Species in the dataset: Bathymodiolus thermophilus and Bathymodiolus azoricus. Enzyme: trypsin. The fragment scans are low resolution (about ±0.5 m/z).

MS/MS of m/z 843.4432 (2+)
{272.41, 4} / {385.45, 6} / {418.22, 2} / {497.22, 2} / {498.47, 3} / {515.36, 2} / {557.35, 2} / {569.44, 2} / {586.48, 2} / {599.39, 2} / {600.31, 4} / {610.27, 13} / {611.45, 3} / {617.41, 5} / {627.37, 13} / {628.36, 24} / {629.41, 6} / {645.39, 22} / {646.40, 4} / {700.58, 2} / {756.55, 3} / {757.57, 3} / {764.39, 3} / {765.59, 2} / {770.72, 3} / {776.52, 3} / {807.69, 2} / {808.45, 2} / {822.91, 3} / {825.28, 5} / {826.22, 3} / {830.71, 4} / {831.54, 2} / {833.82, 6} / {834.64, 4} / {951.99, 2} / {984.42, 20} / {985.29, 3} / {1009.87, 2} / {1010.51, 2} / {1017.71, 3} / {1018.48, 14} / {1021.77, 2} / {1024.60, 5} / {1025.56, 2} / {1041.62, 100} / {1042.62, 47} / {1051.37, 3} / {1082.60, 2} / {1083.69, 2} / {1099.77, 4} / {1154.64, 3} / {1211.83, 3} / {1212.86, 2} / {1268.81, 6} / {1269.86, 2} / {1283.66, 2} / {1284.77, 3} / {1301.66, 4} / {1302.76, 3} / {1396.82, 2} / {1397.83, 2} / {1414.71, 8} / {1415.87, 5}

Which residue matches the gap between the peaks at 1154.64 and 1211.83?
Gap: 57.19 | Match: glycine (G) | Residue mass: 57.02

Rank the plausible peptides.
ATNMGGIPNGQFILPR
ID confidence: 0.99

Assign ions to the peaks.
272.41 → y2
385.45 → y3
418.22 → b4
498.47 → y4
515.36 → b6-NH3
617.41 → a7
627.37 → b7-H2O
628.36 → b7-NH3
629.41 → b7-NH3+i
645.39 → b7 or y5
756.55 → y6-NH3
757.57 → y14^2
830.71 → y7
831.54 → y7+i
1041.62 → y9
1042.62 → y9+i
1154.64 → y10
1211.83 → y11
1212.86 → y11+i
1268.81 → y12
1269.86 → y12+i
1283.66 → b13-H2O
1284.77 → b13-NH3
1301.66 → b13
1302.76 → b13+i
1396.82 → b14-H2O
1397.83 → b14-NH3
1414.71 → b14
1415.87 → b14+i